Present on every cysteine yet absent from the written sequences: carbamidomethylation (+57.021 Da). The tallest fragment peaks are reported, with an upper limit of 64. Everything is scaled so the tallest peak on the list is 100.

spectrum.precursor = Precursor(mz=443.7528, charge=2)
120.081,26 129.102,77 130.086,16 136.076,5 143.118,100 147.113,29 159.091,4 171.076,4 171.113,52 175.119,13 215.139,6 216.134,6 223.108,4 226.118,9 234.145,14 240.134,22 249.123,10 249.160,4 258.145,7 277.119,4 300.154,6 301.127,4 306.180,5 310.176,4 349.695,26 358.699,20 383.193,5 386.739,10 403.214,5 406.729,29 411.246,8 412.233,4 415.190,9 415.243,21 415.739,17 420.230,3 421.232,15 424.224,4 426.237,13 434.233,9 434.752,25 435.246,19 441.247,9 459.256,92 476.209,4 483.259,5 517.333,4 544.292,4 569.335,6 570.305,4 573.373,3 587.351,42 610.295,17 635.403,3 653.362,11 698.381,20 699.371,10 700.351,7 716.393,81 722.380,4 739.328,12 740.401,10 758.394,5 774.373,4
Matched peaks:
mz,ion
147.11,y1
234.15,y2
459.26,y4
587.35,y5
716.39,y6
358.70,y6++
415.24,y7++
171.11,b2
300.15,b3
653.36,b6
129.10,y1-H2O
130.09,y1-NH3
216.13,y2-H2O
441.25,y4-H2O
569.34,y5-H2O
698.38,y6-H2O
699.37,y6-NH3
349.70,y6-H2O++
406.73,y7-NH3++
722.38,b7-H2O
143.12,a2
434.75,prec-H2O++
226.12,internal PQ
240.13,internal EK-H2O
258.15,internal EK
483.26,internal EKPQ
ID: GLEKPQSK
Confidence: secure
Alternative assignments: -
Molecular formula: C38H67N11O13
Precursor mass error: -1.1 ppm
Share of listed intensity explained: 72%
Neutral mass: 885.491 Da
Residues whose order the peaks leave open: P5-Q6

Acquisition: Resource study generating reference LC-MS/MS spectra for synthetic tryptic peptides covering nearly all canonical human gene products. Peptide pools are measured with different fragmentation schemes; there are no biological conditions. Experimental condition: run type: standard. Fragmentation method: HCD. The peptides are synthetic standards.